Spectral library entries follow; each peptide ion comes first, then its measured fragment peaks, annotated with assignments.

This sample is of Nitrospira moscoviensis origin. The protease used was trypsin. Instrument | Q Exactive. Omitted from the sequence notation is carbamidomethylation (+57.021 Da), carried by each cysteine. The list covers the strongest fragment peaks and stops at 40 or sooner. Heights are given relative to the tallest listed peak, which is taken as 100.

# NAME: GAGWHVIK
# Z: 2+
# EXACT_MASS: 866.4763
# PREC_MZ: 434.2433
ProductMz, Height, annotation
70.0657, 43, 
72.0811, 33, immonium V
72.3606, 21, 
72.3649, 14, 
74.0605, 12, 
84.0447, 20, 
84.0810, 87, immonium K-17
86.0967, 69, immonium L/I
98.9843, 40, 
101.0709, 100, a(2)
102.0552, 25, 
110.0710, 73, immonium H
120.0808, 13, 
129.0653, 43, b(2)
129.1018, 83, y(1)-18
130.0856, 51, y(1)-17
132.0807, 11, 
136.0752, 17, 
147.1120, 67, y(1)
158.0592, 11, 
159.0907, 32, immonium W
175.1187, 18, 
186.0861, 10, b(3)
197.1273, 21, 
209.0329, 11, 
209.1386, 16, internal HV-28
216.1124, 14, 
237.1332, 37, internal HV
260.1946, 10, y(2)
322.1876, 11, 
323.1894, 14, 
351.1612, 9, 
359.2656, 10, y(3)
381.1650, 32, internal GWH
463.2213, 10, 
470.3474, 11, 
480.2320, 22, internal GWHV
491.2215, 13, 
496.3198, 15, y(4)
739.4176, 10, y(6)
$$$$
P(correct): 0.99

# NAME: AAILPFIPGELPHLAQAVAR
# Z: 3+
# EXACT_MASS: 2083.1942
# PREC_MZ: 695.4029
ProductMz, Height, annotation
155.0805, 7, internal PG
159.0908, 4, 
175.1180, 9, y(1)
183.1478, 5, internal LP-28
185.1278, 4, internal AI
199.1789, 5, 
211.1433, 25, internal LP
217.1323, 50, internal PF-28
235.1177, 6, internal PH
245.1272, 100, internal PF
256.1643, 66, b(3)
284.1225, 26, internal PGE
324.2268, 4, internal ILP
341.2538, 4, a(4)
358.2097, 17, internal LPF
369.2119, 8, 
369.2517, 4, b(4)
397.2052, 21, internal IPGE
416.2603, 4, y(4)
433.2512, 6, y(8)^2
481.7787, 14, y(9)^2
487.2866, 3, 
544.3233, 3, y(5)
615.3508, 12, y(6)
631.3460, 7, y(12)^2
641.3287, 4, internal PFIPGE
679.8768, 51, y(13)^2
728.4423, 10, y(7)
736.4251, 5, y(14)^2
744.4050, 3, 
865.5035, 6, y(8)
905.5027, 5, 
962.5471, 57, y(9)
1075.6328, 6, y(10)
1204.6560, 4, y(11)
1261.6896, 4, y(12)
1341.7275, 3, y(13)-17
1358.7468, 53, y(13)
1361.7311, 3, 
1472.8273, 4, 
$$$$
P(correct): 0.99

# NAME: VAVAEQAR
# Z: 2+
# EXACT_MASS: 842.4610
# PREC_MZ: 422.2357
ProductMz, Height, annotation
62.1974, 6, 
70.0655, 39, 
72.0812, 100, immonium V
72.5148, 9, 
72.5207, 18, 
72.5249, 14, 
72.5283, 10, 
74.0604, 14, 
84.0810, 11, 
86.0965, 11, 
102.0550, 12, immonium E
110.0710, 8, 
117.5939, 8, 
129.0658, 12, 
129.1017, 9, 
132.0797, 6, 
136.3393, 6, 
143.1172, 52, a(2)
147.1118, 7, 
155.0804, 8, 
169.1329, 17, 
171.1118, 43, b(2)
173.0913, 27, internal AE-28
175.1181, 28, y(1)
187.0863, 10, 
201.0858, 12, internal AE
260.1383, 26, 
301.0490, 6, 
303.1737, 7, 
349.1821, 8, 
378.9468, 8, 
386.2137, 31, 
411.3392, 6, 
501.2299, 7, 
503.2510, 6, y(4)
530.3035, 10, 
574.2942, 34, y(5)
645.3253, 22, 
673.3563, 21, y(6)
817.4125, 6, 
$$$$
P(correct): 0.98

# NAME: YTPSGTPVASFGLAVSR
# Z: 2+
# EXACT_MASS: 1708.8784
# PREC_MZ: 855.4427
ProductMz, Height, annotation
128.9282, 4, 
129.1007, 4, 
136.0747, 9, immonium Y
157.0965, 7, internal PS-28
175.1185, 5, y(1)
185.0910, 14, internal PS
192.1007, 15, 
197.1282, 8, internal PV
224.1022, 9, internal PSG-18
237.1227, 11, a(2)
242.1130, 10, internal PSG
262.1506, 5, y(2)
298.1443, 5, 
307.1396, 5, 
325.1497, 24, 
343.1596, 23, internal TPSG
432.2554, 6, y(4)
470.4028, 5, 
552.3118, 8, y(11)^2
602.3596, 8, y(6)
625.3021, 5, 
659.4985, 5, 
714.3883, 6, y(15)-18^2
723.3903, 7, y(15)^2
836.4601, 14, y(8)
883.4198, 5, 
907.4957, 24, y(9)
1006.5695, 9, y(10)
1103.6140, 100, y(11)
1261.6865, 10, y(13)
1348.7034, 7, 
1445.7656, 13, y(15)
$$$$
P(correct): 0.99